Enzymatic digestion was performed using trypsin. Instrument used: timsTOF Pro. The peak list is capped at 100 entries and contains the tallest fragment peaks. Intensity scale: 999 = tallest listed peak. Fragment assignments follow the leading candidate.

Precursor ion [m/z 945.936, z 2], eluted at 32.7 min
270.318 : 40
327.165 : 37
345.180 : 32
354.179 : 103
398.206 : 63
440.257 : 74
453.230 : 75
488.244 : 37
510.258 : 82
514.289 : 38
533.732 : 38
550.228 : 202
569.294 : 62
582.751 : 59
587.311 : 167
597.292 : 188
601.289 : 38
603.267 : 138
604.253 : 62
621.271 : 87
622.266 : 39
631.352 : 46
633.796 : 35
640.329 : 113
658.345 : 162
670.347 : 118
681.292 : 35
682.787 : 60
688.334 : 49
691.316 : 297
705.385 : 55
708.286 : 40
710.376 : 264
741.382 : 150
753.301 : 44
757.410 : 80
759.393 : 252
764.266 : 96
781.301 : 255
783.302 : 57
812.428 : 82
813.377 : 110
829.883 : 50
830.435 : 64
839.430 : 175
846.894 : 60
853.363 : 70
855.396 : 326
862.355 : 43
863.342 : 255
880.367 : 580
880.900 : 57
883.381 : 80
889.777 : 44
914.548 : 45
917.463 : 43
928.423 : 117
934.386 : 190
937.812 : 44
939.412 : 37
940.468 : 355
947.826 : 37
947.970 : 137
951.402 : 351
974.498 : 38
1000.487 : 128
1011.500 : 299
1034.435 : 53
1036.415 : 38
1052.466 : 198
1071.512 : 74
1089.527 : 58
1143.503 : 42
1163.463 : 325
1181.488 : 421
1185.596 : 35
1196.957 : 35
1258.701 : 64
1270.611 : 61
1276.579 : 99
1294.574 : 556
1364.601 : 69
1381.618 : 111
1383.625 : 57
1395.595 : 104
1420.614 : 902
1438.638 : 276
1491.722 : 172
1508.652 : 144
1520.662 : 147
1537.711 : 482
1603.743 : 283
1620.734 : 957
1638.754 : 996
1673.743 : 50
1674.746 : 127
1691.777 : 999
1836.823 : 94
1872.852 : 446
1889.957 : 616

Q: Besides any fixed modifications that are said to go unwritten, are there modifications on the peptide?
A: Yes. Reportable: carbamidomethylation on C7.

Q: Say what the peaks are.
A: 345.180 is internal-SGVT; 453.230 is y4; 510.258 is y5; 550.228 is b5; 597.292 is y6; 603.267 is b6-H2O; 621.271 is b6; 710.376 is y7; 753.301 is a7; 764.266 is b7-NH3; 781.301 is b7; 839.430 is y8; 862.355 is b8-H2O; 863.342 is b8-NH3; 880.367 is b8; 934.386 is b9-NH3; 940.468 is y9; 951.402 is b9; 1011.500 is y10; 1034.435 is b10-H2O; 1052.466 is b10; 1163.463 is b11-H2O; 1181.488 is b11; 1270.611 is y12; 1276.579 is b12-H2O; 1294.574 is b12; 1364.601 is b13-NH3; 1381.618 is b13; 1420.614 is b14-H2O; 1438.638 is b14; 1520.662 is b15-NH3; 1537.711 is b15; 1620.734 is b16-H2O; 1638.754 is b16; 1691.777 is b17-H2O

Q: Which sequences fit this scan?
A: YNSGQAC[+57.0215]VATELSGVTAY
P(correct): 99%
Runners-up: nothing close

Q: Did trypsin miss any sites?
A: Missed sites: 0.

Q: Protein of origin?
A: Uncharacterized protein (AM587_10004340, A0A0W8CW84), residues 274 to 291; number of other genes with the same peptide: 2.

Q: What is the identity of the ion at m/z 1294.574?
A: The m/z 1294.574 peak is b12, meaning the first 12 residues (YNSGQACVATEL), charge 1+.